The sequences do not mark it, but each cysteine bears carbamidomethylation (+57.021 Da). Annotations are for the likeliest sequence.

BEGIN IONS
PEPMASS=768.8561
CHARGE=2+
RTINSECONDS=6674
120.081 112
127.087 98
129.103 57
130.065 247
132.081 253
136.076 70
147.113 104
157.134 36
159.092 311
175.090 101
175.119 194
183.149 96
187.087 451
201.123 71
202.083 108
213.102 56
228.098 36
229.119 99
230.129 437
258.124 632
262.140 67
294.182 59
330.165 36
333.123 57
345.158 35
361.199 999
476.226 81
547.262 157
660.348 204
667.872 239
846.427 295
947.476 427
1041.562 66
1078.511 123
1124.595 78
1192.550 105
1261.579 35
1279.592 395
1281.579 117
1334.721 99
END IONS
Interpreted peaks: [(159.092, "immonium W"), (175.119, "y(1)"), (202.083, "internal-SN"), (230.129, "a(2)"), (258.124, "b(2)"), (333.123, "internal-SNM"), (345.158, "b(3)"), (361.199, "y(2)"), (476.226, "y(3)"), (547.262, "y(4)"), (660.348, "y(5)"), (846.427, "y(6)"), (947.476, "y(7)"), (1078.511, "y(8)"), (1192.550, "y(9)"), (1261.579, "y(10)-H2O"), (1279.592, "y(10)")]
ID: AWSNMTWLADWR, probability 99%
Modified residues: none; Elemental formula: C71H97N19O18S; Theoretical neutral mass: 1535.6980 Da; Mass error: -0.2 ppm; Cleavages seen: 10 of 11; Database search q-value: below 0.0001; Residues the ladder does not order: A1-W2

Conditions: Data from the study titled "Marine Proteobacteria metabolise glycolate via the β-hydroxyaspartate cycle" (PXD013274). The biological material was derived from Paracoccus denitrificans PD1222. Sample details: strain: PD1222; material: cells; time: mid-exponential phase; extract: SDS lysate, tryptic peptides (SP3). The proteins had been digested by trypsin. MS/MS acquired on Q Exactive.